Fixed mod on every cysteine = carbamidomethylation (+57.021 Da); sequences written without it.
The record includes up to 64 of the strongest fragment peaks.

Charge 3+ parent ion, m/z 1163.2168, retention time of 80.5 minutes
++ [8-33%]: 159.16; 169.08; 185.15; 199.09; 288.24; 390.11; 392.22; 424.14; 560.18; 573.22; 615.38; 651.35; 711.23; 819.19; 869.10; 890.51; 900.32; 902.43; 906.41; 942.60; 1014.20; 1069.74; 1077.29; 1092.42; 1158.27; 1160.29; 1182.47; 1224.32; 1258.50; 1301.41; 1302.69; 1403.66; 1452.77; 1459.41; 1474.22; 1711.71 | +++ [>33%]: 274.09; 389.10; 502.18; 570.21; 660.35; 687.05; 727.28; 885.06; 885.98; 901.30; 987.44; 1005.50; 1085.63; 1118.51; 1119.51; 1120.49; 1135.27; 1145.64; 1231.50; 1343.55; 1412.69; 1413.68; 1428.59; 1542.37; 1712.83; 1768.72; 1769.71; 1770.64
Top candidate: FDEIKADSVILSWDVPEDNGGGEITCYSIEK at M+1 [60%]; else FDEIKADSVILSWDVPEDN[Deamidated]GGGEITCYSIEK [15%]
Peak annotations, taking the likeliest candidate:
159.16  imm(W)
389.10  y3
392.22  b3
560.18  b10 2+
615.38  b5-H2O
819.19  b7
885.06  y16 2+
900.32  y7
906.41  b8
987.44  b9-H2O
1005.50  b9
1118.51  b10
1182.47  y10-NH3
1231.50  b11
1542.37  y14
1768.72  y16

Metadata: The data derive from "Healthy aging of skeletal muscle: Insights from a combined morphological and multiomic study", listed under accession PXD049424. The sample originates from Homo sapiens. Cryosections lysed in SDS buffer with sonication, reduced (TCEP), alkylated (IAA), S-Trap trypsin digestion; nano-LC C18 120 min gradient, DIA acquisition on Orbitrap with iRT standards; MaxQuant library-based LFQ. Experimental condition: material: skeletal muscle biopsy; clinical group: healthy (no neuromuscular disorder); extract: whole tissue protein lysate, tryptic digest. Proteins were subjected to digestion with trypsin. How were the spectra acquired? On Orbitrap Fusion Lumos, using HCD. Fragments were measured at unit resolution, so match them within 0.5 m/z.